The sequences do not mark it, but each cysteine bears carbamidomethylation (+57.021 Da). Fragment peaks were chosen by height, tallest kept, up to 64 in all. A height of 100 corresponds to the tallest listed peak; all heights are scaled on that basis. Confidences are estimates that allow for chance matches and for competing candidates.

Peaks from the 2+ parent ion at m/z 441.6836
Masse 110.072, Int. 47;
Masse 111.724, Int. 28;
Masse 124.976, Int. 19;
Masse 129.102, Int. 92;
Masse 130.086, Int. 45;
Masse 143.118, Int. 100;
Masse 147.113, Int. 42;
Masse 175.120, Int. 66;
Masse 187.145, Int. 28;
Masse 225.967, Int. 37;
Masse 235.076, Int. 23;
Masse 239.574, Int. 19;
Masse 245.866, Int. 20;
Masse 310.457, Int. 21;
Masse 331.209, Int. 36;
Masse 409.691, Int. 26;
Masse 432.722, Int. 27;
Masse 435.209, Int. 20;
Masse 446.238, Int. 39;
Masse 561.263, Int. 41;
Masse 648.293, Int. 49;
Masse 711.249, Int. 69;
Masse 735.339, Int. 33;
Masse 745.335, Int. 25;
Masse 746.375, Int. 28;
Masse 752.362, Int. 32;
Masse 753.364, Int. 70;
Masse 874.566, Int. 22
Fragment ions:
y_1+ 175.12
y_3+ 331.21
y_4+ 446.24
y_5+ 561.26
y_6+ 648.29
y_7+ 735.34
b_2+ 235.08
Ranking:
#1 M[Oxidation]SSDDGVR 99%
Modified residues: oxidation on M1; Elemental formula: C32H55N11O16S; Calculated mass: 881.3549 Da; Precursor mass error: -2.5 ppm; Explained intensity: 26%; Backbone bonds with an ion: 6 of 7; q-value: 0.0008; Observed mass: 881.353 Da

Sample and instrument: The sample originates from Scophthalmus maximus. Sample details: material: liver lipid droplets; time: 48 hours post-injection; treatment: PBS injection (control). Digest: trypsin. Measured on Q Exactive HF (HCD).